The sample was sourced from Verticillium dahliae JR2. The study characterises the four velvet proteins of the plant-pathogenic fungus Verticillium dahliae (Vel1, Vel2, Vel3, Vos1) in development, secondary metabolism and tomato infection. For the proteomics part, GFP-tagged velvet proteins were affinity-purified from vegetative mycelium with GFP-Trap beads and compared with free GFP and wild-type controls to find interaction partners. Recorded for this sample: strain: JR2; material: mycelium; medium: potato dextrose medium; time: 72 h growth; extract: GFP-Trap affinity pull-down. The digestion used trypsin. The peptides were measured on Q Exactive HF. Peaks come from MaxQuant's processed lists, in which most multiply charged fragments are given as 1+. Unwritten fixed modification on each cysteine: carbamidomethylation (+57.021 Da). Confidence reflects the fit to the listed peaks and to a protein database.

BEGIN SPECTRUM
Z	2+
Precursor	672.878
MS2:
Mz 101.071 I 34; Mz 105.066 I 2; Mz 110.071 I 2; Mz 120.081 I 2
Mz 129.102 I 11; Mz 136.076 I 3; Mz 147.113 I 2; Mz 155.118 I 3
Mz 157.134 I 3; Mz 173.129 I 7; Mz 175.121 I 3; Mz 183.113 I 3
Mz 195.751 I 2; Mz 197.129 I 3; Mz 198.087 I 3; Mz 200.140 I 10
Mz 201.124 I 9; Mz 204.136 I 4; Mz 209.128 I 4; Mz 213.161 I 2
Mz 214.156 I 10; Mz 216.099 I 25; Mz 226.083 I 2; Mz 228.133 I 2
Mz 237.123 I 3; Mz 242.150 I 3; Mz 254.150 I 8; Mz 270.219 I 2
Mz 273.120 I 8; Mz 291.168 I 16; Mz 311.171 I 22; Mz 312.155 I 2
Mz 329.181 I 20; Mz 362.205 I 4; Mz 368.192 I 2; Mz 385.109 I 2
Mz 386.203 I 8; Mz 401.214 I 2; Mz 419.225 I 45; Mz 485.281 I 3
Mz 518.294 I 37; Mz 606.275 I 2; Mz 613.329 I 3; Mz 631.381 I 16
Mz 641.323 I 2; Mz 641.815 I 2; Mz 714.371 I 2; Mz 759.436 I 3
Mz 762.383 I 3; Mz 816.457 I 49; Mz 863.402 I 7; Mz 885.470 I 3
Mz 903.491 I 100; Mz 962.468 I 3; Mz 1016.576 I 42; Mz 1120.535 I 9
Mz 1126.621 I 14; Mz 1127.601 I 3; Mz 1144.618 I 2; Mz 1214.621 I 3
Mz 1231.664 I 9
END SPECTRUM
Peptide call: ISQLSGQIVGASGK
Assignment confidence: 99%
Mods: none | Molecular formula: C57H101N17O20 | Theoretical neutral mass: 1343.7409 Da | Bond coverage: 13 of 13 | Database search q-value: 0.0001 | Protein: 3-ketoacyl-CoA thiolase (BJF96_g2955, A0A2J8E927) | Protein positions: 7-20 | Protein's organism: Verticillium dahliae | Measured neutral mass: 1343.741 Da
Peak annotations:
  147.113 y1
  204.136 y2
  291.168 y3
  362.205 y4
  419.225 y5
  518.294 y6
  631.381 y7
  759.436 y8
  816.457 y9
  903.491 y10
  1016.576 y11
  1231.664 y13
  201.124 b2
  329.181 b3
  714.371 b7
  129.102 y1-H2O
  401.214 y5-H2O
  885.470 y10-H2O
  1126.621 y12-H2O
  1127.601 y12-NH3
  183.113 b2-H2O
  311.171 b3-H2O
  312.155 b3-NH3
  173.129 a2
  198.087 internal SQ-H2O
  213.161 internal IV
  214.156 internal QL-CO
  216.099 internal SQ
  228.133 internal VGA
  242.150 internal QL
  273.120 internal SGQ
  386.203 internal QLSG
  101.071 imm. Q